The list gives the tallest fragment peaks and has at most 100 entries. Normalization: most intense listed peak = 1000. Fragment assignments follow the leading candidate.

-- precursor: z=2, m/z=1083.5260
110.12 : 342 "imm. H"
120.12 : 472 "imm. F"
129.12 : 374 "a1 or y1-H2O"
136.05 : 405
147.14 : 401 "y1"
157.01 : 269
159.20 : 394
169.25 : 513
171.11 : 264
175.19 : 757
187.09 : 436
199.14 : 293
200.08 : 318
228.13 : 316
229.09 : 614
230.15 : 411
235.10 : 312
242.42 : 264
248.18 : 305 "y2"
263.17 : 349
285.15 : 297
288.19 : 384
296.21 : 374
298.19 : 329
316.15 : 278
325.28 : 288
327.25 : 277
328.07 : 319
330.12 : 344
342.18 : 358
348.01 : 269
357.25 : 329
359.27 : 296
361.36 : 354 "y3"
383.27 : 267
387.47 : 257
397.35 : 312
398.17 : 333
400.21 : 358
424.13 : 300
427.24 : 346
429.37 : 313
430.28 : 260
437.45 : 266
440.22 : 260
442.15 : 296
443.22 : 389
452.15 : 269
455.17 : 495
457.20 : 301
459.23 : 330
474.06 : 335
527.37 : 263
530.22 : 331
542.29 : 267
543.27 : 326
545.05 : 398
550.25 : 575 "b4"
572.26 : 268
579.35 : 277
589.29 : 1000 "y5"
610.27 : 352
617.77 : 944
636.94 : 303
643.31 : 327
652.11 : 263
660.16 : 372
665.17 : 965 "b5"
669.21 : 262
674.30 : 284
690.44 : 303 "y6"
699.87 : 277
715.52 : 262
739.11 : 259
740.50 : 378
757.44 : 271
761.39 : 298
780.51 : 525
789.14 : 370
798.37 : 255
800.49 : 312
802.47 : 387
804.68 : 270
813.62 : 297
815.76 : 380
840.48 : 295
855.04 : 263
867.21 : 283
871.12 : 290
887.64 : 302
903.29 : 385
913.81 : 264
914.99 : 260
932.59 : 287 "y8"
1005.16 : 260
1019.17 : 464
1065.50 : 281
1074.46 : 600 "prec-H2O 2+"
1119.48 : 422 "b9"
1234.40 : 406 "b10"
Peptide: RFMDDHGFLDIETPMLTK
Probability: 99%
PTMs: none; Calculated mass: 2165.0285 Da; Mass error: +4.1 ppm; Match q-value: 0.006; Measured neutral mass: 2165.037 Da; Order not shown by the fragments: R1-D4, H6-L9, I11-E12, P14-M15

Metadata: The sample comes from Salmonella phage SPN3US. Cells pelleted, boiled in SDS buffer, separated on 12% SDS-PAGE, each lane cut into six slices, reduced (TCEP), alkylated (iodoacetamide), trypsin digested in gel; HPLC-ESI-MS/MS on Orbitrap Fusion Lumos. Conditions of this sample: material: cells; medium: M9CA medium with glucose. Protease for the digest: trypsin. Which instrument? Orbitrap Fusion Lumos. Low-resolution MS/MS; allow 0.5 m/z on fragment masses.